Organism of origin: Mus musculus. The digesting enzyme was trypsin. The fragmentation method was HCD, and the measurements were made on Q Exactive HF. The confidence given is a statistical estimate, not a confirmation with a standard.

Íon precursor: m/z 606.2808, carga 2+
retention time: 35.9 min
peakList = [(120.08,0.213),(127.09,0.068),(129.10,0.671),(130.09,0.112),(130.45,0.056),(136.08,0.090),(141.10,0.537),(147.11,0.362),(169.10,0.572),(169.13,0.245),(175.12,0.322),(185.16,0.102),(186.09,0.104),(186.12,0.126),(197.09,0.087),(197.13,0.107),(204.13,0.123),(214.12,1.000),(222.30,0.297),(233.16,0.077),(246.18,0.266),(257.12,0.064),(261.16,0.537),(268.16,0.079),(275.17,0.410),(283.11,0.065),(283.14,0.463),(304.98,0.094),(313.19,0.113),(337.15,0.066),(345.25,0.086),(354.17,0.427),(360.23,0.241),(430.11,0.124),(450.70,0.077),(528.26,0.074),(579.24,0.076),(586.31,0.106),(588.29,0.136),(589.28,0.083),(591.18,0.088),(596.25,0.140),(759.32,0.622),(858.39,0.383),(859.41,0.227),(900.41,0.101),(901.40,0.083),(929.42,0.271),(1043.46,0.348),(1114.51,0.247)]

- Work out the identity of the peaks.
  y1 +R at 175.12, y4 +FC[Carbamidomethyl]N at 596.25, y5 +Y at 759.32, y6 +V at 858.39, y7 +A at 929.42, y8 +N at 1043.46, y9 +A at 1114.51, b2 +PA at 169.10, b3 +N at 283.14, b4 +A at 354.17, b4-NH3 at 337.15, a2 at 141.10, int(AN) at 186.09, int(ANA) at 257.12, immonium F at 120.08, immonium Y at 136.08

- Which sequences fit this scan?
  {"PANAVYFC[Carbamidomethyl]NR": 0.99}

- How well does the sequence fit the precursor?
  The mass error is -6.8 ppm, as the calculated m/z is 606.2849.

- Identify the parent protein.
  Small glutamine-rich tetratricopeptide repeat-containing protein alpha (Sgta, Q8BJU0), residues 123 to 132.